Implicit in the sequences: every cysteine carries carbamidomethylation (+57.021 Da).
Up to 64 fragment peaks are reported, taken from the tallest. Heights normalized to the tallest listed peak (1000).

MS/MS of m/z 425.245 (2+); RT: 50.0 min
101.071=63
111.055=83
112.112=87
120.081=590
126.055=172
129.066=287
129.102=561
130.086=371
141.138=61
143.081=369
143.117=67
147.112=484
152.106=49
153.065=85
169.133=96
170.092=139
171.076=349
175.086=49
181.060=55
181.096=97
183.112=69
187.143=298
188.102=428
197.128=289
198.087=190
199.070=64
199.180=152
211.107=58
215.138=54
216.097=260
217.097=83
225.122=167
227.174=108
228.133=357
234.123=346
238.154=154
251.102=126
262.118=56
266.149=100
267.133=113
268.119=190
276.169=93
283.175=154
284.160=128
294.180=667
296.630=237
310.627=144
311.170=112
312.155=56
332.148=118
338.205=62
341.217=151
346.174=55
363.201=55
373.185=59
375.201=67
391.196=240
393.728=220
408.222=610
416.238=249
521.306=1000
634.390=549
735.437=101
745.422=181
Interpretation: NTIINFK
Est. probability: 0.99
Chemical formula: C39H64N10O11
Theoretical neutral mass: 848.4756 Da
Backbone bonds with an ion: 6 of 6
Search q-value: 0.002
Protein: BMA-HSP-110 (bma-hsp-110, A0A0K0IYH1)
Position in protein: 62-68
Species: Brugia malayi
Order taken from the database: none
Explained peaks: y1 +K at 147.112, y2 +F at 294.180, y3 +N at 408.222, y4 +I at 521.306, y5 +I at 634.390, y6 +T at 735.437, b2 +NT at 216.097, y1-H2O at 129.102, y1-NH3 at 130.086, y2-H2O at 276.169, y3-NH3 at 391.196, b2-H2O at 198.087, b2-NH3 at 199.070, b3-H2O at 311.170, b3-NH3 at 312.155, a2 at 188.102, parent-H2O^2 at 416.238, internal TI-CO at 187.143, internal TI-H2O at 197.128, internal II-CO at 199.180, internal TI at 215.138, internal II at 227.174, internal IN at 228.133, internal NF-CO at 234.123, internal NF at 262.118, internal IIN at 341.217, internal INF at 375.201, imm. F at 120.081

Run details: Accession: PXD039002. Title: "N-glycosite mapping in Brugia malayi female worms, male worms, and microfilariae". Taxon: Brugia malayi. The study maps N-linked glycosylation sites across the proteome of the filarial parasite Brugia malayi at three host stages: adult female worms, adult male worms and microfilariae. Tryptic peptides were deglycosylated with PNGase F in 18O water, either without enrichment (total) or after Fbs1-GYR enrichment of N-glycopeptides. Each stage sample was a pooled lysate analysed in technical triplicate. Sample details: material: microfilariae; time: microfilariae; treatment: PNGase F deglycosylation in 18O water; extract: total tryptic peptides (no enrichment). Digestion: trypsin. Precursors were fragmented using HCD; instrument: Q Exactive.